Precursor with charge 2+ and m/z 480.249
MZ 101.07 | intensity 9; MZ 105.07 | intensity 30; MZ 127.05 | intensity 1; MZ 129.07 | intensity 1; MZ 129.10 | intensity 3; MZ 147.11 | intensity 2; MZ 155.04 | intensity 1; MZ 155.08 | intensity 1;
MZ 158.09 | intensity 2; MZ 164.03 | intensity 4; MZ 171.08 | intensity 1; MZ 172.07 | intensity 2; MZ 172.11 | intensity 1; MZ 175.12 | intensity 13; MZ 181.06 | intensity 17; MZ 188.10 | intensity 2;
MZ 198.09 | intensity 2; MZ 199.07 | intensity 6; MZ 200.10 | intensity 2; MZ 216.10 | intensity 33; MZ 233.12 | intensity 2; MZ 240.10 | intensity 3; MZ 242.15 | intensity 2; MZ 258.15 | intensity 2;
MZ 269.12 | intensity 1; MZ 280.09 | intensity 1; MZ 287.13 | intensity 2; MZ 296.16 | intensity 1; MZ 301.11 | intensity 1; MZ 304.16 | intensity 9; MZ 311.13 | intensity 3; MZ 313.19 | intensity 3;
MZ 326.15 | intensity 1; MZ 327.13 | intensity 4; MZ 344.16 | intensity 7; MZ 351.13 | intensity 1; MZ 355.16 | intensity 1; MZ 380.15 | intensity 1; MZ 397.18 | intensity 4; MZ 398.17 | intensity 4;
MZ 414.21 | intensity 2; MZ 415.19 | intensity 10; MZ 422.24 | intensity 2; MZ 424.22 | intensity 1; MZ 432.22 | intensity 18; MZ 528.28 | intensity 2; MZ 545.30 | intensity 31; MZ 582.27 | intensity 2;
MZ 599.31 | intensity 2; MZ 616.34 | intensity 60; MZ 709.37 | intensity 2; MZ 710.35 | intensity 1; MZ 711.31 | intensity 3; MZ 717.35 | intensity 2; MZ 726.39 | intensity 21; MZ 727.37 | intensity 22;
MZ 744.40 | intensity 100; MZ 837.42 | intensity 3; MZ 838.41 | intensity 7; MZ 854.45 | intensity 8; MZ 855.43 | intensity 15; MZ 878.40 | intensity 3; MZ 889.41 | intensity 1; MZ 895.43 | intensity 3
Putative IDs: {"SQQALQER": 0.99}
Modified residues: none
Elemental formula: C38H66N14O15
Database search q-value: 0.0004
Observed mass: 958.483 Da
Assigned peaks:
  175.12 y1 +R
  304.16 y2 +E
  432.22 y3 +Q
  545.30 y4 +L
  616.34 y5 +A
  744.40 y6 +Q
  216.10 b2 +SQ
  344.16 b3 +Q
  415.19 b4 +A
  528.28 b5 +L
  158.09 y1-NH3
  287.13 y2-NH3
  414.21 y3-H2O
  599.31 y5-NH3
  726.39 y6-H2O
  727.37 y6-NH3
  854.45 y7-H2O
  855.43 y7-NH3
  198.09 b2-H2O
  199.07 b2-NH3
  326.15 b3-H2O
  327.13 b3-NH3
  397.18 b4-H2O
  398.17 b4-NH3
  188.10 a2
  172.11 int QA-CO
  200.10 int QA
  242.15 int LQ
  313.19 int QAL
  101.07 immonium Q

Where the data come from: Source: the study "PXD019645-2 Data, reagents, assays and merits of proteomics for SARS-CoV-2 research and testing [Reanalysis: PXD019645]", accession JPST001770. Proteolytic enzyme: trypsin. Data acquired on Orbitrap Fusion Lumos.